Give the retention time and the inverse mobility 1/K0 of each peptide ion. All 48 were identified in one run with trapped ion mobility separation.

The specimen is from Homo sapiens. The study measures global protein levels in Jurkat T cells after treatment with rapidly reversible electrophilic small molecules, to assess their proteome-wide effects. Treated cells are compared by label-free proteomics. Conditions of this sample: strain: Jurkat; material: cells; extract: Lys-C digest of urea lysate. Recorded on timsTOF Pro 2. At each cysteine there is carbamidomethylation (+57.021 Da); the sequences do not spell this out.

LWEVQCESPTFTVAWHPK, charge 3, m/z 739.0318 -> 1/K0 0.986, RT 38.4 min
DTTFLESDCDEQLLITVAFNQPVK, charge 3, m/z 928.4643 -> 1/K0 1.120, RT 50.1 min
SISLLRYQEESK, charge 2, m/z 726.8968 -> 1/K0 1.025, RT 27.1 min
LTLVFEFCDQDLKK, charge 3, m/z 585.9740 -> 1/K0 0.844, RT 39.3 min
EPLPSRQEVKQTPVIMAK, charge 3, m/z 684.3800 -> 1/K0 1.014, RT 30.1 min
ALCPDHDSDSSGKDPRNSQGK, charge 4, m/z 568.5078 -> 1/K0 0.815, RT 13.2 min
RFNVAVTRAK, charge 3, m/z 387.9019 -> 1/K0 0.724, RT 17.8 min
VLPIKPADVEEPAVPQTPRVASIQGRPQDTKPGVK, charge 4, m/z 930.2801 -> 1/K0 1.106, RT 29.2 min
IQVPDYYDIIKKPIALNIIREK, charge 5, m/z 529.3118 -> 1/K0 0.824, RT 41.0 min
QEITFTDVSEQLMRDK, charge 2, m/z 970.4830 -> 1/K0 1.222, RT 38.0 min
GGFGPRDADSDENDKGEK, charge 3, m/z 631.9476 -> 1/K0 0.871, RT 15.5 min
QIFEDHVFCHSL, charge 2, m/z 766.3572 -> 1/K0 1.037, RT 32.9 min
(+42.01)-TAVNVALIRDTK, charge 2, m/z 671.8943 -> 1/K0 1.013, RT 32.7 min
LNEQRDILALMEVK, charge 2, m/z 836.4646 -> 1/K0 1.112, RT 38.6 min
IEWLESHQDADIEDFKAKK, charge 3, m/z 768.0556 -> 1/K0 0.978, RT 29.4 min
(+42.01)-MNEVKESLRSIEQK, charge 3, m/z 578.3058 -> 1/K0 0.863, RT 34.5 min
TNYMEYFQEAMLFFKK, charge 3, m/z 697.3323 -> 1/K0 0.922, RT 51.9 min
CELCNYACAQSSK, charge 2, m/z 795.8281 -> 1/K0 1.014, RT 22.5 min
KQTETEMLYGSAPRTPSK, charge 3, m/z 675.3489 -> 1/K0 0.933, RT 22.0 min
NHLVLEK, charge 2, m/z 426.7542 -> 1/K0 0.808, RT 20.2 min
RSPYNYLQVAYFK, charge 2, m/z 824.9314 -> 1/K0 1.079, RT 35.0 min
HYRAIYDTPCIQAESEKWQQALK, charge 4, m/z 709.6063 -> 1/K0 0.986, RT 32.8 min
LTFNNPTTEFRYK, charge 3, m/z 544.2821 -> 1/K0 0.825, RT 30.9 min
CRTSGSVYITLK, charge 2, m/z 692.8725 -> 1/K0 0.978, RT 25.0 min
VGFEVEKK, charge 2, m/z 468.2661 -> 1/K0 0.817, RT 19.6 min
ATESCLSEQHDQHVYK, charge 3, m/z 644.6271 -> 1/K0 0.870, RT 17.0 min
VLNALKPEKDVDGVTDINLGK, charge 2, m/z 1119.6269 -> 1/K0 1.265, RT 30.7 min
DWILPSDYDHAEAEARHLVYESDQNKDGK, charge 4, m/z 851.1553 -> 1/K0 1.037, RT 37.2 min
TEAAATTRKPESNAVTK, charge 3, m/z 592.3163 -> 1/K0 0.833, RT 13.1 min
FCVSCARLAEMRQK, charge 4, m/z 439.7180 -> 1/K0 0.744, RT 25.3 min
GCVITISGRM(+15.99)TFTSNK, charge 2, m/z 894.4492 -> 1/K0 1.165, RT 26.4 min
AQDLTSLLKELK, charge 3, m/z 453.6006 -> 1/K0 0.768, RT 40.0 min
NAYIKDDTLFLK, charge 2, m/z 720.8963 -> 1/K0 1.039, RT 32.1 min
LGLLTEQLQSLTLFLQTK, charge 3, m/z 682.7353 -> 1/K0 0.935, RT 56.1 min
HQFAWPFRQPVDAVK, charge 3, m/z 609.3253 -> 1/K0 0.915, RT 32.7 min
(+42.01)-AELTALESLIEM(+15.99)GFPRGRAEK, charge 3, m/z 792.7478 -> 1/K0 0.967, RT 52.6 min
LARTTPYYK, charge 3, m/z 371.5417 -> 1/K0 0.711, RT 18.2 min
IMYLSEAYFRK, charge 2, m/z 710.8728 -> 1/K0 1.022, RT 33.0 min
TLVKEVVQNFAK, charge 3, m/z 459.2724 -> 1/K0 0.833, RT 31.8 min
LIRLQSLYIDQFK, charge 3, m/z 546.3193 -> 1/K0 0.822, RT 38.2 min
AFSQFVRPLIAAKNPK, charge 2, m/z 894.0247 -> 1/K0 1.134, RT 30.7 min
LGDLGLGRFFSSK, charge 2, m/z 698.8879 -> 1/K0 1.039, RT 38.7 min
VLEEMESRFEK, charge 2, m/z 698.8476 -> 1/K0 1.012, RT 27.0 min
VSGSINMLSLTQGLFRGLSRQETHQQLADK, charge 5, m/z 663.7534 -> 1/K0 0.919, RT 43.6 min
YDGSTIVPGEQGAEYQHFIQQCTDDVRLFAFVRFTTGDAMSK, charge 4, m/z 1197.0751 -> 1/K0 1.206, RT 47.4 min
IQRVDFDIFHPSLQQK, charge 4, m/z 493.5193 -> 1/K0 0.832, RT 35.0 min
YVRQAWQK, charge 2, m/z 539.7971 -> 1/K0 0.869, RT 17.1 min
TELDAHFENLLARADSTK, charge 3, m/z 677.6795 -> 1/K0 0.948, RT 34.6 min